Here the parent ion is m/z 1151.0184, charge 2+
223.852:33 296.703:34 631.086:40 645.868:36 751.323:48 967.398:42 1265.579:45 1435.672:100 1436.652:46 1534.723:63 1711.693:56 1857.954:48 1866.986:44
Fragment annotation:
  751.323 y6
  967.398 y8 +SE
  1265.579 y11 +QVA
  1435.672 y13 +GI
  1534.723 y14 +V
Sequence: AFNSSMEVGIQVASEDLC(+57.02)SEK (prob. 90%)
Modified residues: carbamidomethylation on C18; Elemental formula: C95H153N25O37S2; Share of listed intensity explained: 47%; Bond coverage: 5 of 20; From protein: Acyl-coenzyme A thioesterase 11 (ACOT11, Q8WXI4); Organism: Homo sapiens; Neutral mass: 2300.022 Da

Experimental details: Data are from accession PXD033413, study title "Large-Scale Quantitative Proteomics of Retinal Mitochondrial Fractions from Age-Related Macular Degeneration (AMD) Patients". Source species: Homo sapiens. Recorded for this sample: material: retinal pigment epithelium, organelle-enriched fraction; clinical group: early AMD (Minnesota Grading System stage 2). The digest was prepared with trypsin. Spectra from Orbitrap Fusion Lumos.